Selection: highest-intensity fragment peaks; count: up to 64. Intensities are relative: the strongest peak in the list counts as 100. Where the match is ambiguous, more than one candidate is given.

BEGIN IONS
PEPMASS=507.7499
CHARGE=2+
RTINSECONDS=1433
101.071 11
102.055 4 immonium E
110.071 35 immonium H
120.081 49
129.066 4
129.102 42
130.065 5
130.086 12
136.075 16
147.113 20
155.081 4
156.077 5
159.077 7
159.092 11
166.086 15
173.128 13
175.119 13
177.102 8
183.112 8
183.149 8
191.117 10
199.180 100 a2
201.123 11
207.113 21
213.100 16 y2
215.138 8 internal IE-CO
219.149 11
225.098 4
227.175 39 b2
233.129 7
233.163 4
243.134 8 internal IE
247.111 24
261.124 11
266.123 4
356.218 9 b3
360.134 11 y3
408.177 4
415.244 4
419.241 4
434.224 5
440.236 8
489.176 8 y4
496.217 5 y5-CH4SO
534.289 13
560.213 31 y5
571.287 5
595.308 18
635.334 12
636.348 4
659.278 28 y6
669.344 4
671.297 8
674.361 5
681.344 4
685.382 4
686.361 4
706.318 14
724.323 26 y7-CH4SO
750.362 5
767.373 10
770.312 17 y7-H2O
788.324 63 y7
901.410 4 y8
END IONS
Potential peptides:
* LIEVAEM[Oxidation]HG: confident
Monoisotopic mass: 1013.4852 Da
Precursor error: +0.1 ppm
Matched intensity: 46%
Backbone bonds with an ion: 7 of 8
Residues whose order the peaks leave open: H8-G9

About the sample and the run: Recorded for this sample: run type: standard; material: synthetic tryptic peptide pool. Instrument = Orbitrap Fusion ETD; fragmentation = HCD. Sample: chemically synthesised peptides.